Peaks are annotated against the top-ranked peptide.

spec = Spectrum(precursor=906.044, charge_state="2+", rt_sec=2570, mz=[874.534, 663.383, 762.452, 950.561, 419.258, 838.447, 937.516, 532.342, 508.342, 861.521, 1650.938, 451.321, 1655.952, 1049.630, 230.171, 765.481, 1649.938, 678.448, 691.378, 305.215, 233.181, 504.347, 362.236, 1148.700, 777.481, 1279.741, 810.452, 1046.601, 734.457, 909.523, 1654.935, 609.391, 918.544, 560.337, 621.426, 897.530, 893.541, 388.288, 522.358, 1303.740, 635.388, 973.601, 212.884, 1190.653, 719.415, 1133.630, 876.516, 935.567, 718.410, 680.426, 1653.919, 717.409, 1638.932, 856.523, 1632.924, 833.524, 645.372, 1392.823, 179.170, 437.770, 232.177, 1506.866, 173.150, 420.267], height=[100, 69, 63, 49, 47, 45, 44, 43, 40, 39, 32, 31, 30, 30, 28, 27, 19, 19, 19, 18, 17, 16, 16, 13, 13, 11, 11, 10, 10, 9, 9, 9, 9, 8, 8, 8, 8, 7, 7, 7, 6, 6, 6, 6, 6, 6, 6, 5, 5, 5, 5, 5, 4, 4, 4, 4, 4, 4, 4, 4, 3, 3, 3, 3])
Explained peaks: {"451.321": "y1+", "508.342": "y2+", "621.426": "y3+", "678.448": "y4+", "765.481": "y5+", "893.541": "y6+", "950.561": "y7+", "1049.630": "y8+", "1148.700": "y9+", "1279.741": "y10+", "1392.823": "y11+", "419.258": "b1+", "532.342": "b2+", "663.383": "b3+", "762.452": "b4+", "861.521": "b5+", "918.544": "b6+", "1046.601": "b7+", "1133.630": "b8+", "1190.653": "b9+", "1303.740": "b10+", "876.516": "y6-NH3+", "645.372": "b3-H2O+", "504.347": "a2+", "635.388": "a3+", "734.457": "a4+", "833.524": "a5+", "897.530": "precursor-NH3++", "305.215": "tag ion"}
Match: [TMTpro]-NIMVVGQSGLGK[TMTpro], almost certain
Modified residues: a TMTpro tag on the N-terminus and a TMTpro tag on K12
Elemental formula: C67[13C]14H141N17[15N]4O22S
Theoretical neutral mass: 1810.0632 Da
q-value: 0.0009
Order not shown by the fragments: none

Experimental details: The biological material was derived from Homo sapiens. Conditions of this sample: material: cells; health: childhood B cell precursor acute lymphoblastic leukemia; extract: soluble protein after heat treatment; fraction: 57. Peptides were produced with trypsin as the protease. Spectra were acquired by HCD fragmentation; the instrument was Q Exactive HF.